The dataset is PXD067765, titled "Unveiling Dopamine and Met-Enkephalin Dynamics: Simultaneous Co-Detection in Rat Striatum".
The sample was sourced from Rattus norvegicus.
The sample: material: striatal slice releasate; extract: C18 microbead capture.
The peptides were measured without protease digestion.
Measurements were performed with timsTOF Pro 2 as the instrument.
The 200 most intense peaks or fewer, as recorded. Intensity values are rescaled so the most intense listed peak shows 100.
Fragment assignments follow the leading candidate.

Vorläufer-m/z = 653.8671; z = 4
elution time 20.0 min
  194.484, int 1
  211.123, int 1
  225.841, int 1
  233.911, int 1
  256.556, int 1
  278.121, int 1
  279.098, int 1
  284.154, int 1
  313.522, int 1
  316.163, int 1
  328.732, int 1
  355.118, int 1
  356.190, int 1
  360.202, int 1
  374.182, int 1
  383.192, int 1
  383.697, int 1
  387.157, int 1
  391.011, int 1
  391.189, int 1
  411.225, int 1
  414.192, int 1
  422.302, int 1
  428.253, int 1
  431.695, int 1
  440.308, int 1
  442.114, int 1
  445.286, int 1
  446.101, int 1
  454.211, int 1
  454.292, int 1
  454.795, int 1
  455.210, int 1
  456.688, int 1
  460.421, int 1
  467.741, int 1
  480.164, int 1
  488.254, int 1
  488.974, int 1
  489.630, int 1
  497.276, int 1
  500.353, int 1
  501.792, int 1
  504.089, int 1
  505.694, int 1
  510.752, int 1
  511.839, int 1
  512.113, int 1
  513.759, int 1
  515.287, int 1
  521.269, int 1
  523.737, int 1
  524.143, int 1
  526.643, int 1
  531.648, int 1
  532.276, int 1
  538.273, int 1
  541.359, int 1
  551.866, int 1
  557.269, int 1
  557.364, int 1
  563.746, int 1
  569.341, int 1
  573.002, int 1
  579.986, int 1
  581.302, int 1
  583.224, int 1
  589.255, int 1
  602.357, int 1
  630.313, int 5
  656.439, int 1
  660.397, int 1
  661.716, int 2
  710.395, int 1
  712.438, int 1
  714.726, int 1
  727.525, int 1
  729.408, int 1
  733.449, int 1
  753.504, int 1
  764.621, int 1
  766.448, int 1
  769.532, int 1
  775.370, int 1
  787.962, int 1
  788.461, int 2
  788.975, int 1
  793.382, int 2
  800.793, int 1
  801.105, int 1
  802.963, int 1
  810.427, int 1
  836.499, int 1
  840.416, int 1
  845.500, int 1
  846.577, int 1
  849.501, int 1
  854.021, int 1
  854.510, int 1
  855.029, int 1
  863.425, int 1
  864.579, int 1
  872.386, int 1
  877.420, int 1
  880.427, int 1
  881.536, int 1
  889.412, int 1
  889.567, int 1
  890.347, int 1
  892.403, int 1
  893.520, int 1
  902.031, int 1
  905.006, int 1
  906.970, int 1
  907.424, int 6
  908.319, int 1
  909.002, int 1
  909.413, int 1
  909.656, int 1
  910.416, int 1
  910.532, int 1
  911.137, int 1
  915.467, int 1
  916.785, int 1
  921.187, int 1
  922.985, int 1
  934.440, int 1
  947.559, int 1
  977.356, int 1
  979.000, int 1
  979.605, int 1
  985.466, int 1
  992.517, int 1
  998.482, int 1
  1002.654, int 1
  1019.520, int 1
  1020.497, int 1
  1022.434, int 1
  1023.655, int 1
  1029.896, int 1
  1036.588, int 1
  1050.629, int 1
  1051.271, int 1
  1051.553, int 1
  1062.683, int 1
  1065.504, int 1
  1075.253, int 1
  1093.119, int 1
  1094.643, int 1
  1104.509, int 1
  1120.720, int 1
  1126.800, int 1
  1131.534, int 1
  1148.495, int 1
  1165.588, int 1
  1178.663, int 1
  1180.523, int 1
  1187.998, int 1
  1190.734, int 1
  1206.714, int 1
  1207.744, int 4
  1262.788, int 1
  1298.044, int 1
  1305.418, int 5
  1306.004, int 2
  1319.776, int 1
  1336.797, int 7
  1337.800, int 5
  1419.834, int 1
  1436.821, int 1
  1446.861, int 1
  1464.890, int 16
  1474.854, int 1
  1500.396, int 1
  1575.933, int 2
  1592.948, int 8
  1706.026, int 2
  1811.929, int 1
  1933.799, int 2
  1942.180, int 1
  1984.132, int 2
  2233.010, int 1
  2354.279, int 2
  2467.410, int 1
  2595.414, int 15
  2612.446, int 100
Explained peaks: 328.732 = y5^2, 769.532 = y6, 1120.720 = y9, 1207.744 = y10, 1336.797 = y11, 1464.890 = y12, 488.974 = y12^3, 1592.948 = y13, 531.648 = y13^3, 1706.026 = y14, 569.341 = y14^3, 910.532 = y15^2, 661.716 = y16^3, 428.253 = b4, 515.287 = b5, 630.313 = b6, 793.382 = b7, 907.424 = b8, 454.211 = b8^2, 1020.497 = b9, 510.752 = b9^2, 979.000 = b17^2, 889.567 = y7-17, 445.286 = y7-17^2, 1002.654 = y8-17, 551.866 = y9-18^2, 1190.734 = y10-17, 1319.776 = y11-17, 660.397 = y11-17^2, 1446.861 = y12-18, 1575.933 = y13-17, 787.962 = y13-18^2, 788.461 = y13-17^2, 902.031 = y15-17^2, 497.276 = b5-18, 775.370 = b7-18, 889.412 = b8-18, 1131.534 = b10-17, 1019.520 = b18-18^2, 992.517 = a9, 2612.446 = parent, 356.190 = int NIQ, 391.189 = int YNI, 480.164 = int SDYN, 788.975 = y13-17^2+i, 1337.800 = y11+i
Candidate: GRTLSDYNIQKESTLHLVLRLR (fairly confident, 90%)
Elemental formula: C114H194N36O34; Precursor mass error: -6.3 ppm; Matched intensity: 72%; Order taken from the database: G1-L4, T14-H16, V18-R22